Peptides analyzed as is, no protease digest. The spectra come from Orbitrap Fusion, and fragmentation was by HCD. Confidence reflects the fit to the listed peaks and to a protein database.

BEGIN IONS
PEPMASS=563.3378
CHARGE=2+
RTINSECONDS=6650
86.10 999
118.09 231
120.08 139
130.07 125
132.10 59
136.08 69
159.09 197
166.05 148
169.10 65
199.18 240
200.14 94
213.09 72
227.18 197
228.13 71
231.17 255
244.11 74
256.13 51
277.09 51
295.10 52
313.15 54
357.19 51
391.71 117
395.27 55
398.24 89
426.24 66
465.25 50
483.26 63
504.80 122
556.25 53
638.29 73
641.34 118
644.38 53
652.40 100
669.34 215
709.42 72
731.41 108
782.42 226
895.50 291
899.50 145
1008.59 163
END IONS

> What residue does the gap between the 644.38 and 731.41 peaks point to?
Between the peaks lies a gap of 87.03, matching serine (S), for which the residue mass is 87.03.

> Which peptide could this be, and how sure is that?
LLPASGLGWLV
P(correct): 0.99
Close rivals: none close

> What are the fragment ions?
Imm-L/I at 86.10, y1+ at 118.09, Imm-W at 159.09, internal PA at 169.10, a2+ at 199.18, b2+ at 227.18, internal GLG at 228.13, y2+ at 231.17, internal GW at 244.11, internal PAS at 256.13, internal PASG at 313.15, internal LGW at 357.19, b4+ at 395.27, internal PASGL at 426.24, internal PASGLG at 483.26, y6+ at 644.38, b7+ at 652.40, b8+ at 709.42, y7+ at 731.41, b9+ at 895.50, y9+ at 899.50, b10+ at 1008.59

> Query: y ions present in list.
y1, y2, y6, y7 and y9.

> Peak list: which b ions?
b2, b4, b7, b8, b9 and b10.

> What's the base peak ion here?
Ion Imm-L/I is the peak at m/z 86.10: the immonium ion of leucine or isoleucine.

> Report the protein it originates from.
Cyclic AMP-dependent transcription factor ATF-5 (ATF5, Q9Y2D1), residues 15 to 25.